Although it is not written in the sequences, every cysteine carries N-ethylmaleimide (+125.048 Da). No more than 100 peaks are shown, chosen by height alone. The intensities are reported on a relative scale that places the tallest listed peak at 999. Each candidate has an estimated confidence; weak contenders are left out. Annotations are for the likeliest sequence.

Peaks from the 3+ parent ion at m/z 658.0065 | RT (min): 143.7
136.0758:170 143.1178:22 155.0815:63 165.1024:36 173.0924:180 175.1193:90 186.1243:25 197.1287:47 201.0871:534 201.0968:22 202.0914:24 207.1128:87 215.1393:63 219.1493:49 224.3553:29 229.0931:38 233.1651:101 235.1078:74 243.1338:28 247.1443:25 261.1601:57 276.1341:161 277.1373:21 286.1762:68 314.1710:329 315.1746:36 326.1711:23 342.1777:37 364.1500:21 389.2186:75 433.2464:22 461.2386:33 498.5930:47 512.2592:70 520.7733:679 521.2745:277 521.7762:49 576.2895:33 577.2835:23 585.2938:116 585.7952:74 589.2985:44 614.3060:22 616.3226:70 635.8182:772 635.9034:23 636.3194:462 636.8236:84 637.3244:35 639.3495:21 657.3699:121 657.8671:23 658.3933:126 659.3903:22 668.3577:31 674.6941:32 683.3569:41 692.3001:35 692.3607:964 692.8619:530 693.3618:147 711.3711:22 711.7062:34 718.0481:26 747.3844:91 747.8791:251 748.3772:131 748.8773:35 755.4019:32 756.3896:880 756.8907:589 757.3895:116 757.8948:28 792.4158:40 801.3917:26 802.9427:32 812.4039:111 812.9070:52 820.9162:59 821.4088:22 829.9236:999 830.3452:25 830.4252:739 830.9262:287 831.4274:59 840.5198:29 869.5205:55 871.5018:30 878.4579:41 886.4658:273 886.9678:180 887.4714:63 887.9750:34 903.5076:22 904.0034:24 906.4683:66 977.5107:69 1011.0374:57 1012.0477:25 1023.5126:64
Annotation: y1 +R = 175.1193 | y5 = 616.3226 | y7 +NR = 886.4658 | y9^2+ +PG = 520.7733 | y10^2+ +E = 585.2938 | y11^2+ +T = 635.8182 | y12^2+ +L = 692.3607 | y13^2+ +Q = 756.3896 | y14^2+ +F = 829.9236 | b2 +AE = 201.0871 | b3 +I = 314.1710 | b4 +F = 461.2386 | b5 +Q = 589.2985 | y6-NH3 = 755.4019 | y9-NH3 = 1023.5126 | y9-NH3^2+ = 512.2592 | y10-H2O^2+ = 576.2895 | y12-H2O^2+ = 683.3569 | y13-H2O^2+ = 747.3844 | y13-NH3^2+ = 747.8791 | y14-H2O^2+ = 820.9162 | a2 = 173.0924 | a3 = 286.1762 | a4 = 433.2464 | PG internal = 155.0815 | LT-H2O internal = 197.1287 | LT internal = 215.1393 | IF-CO internal = 233.1651 | EI internal = 243.1338 | IF internal = 261.1601 | FQ internal = 276.1341 | IFQ internal = 389.2186 | b2 13C = 202.0914 | FQ internal 13C = 277.1373 | b3 13C = 315.1746 | y9^2+ 13C = 521.2745 | y9^2+ 13C2 = 521.7762 | y10^2+ 13C = 585.7952 | y11^2+ 13C = 636.3194 | y11^2+ 13C2 = 636.8236 | y11^2+ 13C3 = 637.3244 | y12^2+ 13C = 692.8619 | y12^2+ 13C2 = 693.3618 | y13-NH3^2+ 13C = 748.3772 | y13-NH3^2+ 13C2 = 748.8773 | y13^2+ 13C = 756.8907 | y13^2+ 13C2 = 757.3895 | y13^2+ 13C3 = 757.8948 | y14^2+ 13C = 830.4252 | y14^2+ 13C2 = 830.9262 | y14^2+ 13C3 = 831.4274 | y7 13C = 887.4714
Proposed sequence: AEIFQLTEPGNRPASWR - near certain, 99%
Modified residues: none
Elemental formula: C88H134N26O26
Mass error: +0.7 ppm
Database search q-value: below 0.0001
Organism: Drosophila melanogaster
Observed mass: 1970.998 Da
Order taken from the database: A1-E2, P9-G10, N11-R12, P13-W16

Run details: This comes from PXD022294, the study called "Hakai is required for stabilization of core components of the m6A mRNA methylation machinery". Source species: Drosophila melanogaster. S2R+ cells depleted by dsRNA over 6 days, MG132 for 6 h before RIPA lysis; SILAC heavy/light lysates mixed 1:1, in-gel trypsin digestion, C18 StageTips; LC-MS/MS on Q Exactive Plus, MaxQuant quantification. Experimental condition: strain: S2R+; material: cells; genotype: control knockdown (lacZ dsRNA). Protease: trypsin. The peptide ions were fragmented by HCD; the mass spectrometer was Q Exactive Plus.